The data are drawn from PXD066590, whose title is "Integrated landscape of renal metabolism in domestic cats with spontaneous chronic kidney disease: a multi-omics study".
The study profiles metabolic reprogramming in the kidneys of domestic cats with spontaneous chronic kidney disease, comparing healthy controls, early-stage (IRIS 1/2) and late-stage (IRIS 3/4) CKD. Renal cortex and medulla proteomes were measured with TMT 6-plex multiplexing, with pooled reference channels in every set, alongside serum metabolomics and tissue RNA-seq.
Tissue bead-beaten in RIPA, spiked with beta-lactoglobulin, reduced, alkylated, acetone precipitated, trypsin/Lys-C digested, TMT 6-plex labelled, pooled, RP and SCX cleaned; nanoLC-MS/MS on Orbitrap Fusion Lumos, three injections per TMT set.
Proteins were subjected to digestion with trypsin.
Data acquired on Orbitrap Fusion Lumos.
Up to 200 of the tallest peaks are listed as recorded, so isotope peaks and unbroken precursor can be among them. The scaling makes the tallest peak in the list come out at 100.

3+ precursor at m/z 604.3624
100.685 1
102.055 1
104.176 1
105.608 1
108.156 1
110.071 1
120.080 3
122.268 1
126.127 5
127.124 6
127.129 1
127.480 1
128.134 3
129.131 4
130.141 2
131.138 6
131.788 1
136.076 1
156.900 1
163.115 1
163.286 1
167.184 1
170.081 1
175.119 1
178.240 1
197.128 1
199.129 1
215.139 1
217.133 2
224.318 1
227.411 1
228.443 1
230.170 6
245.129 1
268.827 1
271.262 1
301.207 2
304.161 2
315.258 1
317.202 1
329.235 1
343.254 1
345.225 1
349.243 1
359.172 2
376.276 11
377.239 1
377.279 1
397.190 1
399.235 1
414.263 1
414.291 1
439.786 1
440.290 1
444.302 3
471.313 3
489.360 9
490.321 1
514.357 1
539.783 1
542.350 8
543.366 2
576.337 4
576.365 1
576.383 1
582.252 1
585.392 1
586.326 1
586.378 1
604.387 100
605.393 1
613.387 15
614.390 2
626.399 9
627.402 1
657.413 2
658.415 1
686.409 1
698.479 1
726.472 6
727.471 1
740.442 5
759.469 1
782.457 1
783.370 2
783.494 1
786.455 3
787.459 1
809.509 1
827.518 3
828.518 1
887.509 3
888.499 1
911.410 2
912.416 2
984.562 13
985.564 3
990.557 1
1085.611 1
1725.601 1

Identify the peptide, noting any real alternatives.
{"(+229.16)-ALGAALTPFNPLAGLR": "very strong"}

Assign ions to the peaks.
175.119	y1
345.225	y3
626.399	y6
740.442	y7
887.509	y8
984.562	y9
1085.611	y10
301.207	b1
414.291	b2
471.313	b3
542.350	b4
613.387	b5
726.472	b6
827.518	b7
399.235	y4-NH3
809.509	b7-H2O
514.357	a4
585.392	a5
698.479	a6
197.128	internal-LT-H2O
215.139	internal-LT
217.133	internal-PF-CO
245.129	internal-PF
359.172	internal-PFN
120.080	immonium F
230.170	cleaved tag
126.127	reporter ion
127.124	reporter ion
127.129	reporter ion
128.134	reporter ion
129.131	reporter ion
130.141	reporter ion
131.138	reporter ion
614.390	b5 isotope
627.402	y6 isotope
727.471	b6 isotope
828.518	b7 isotope
985.564	y9 isotope

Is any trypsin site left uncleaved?
Zero.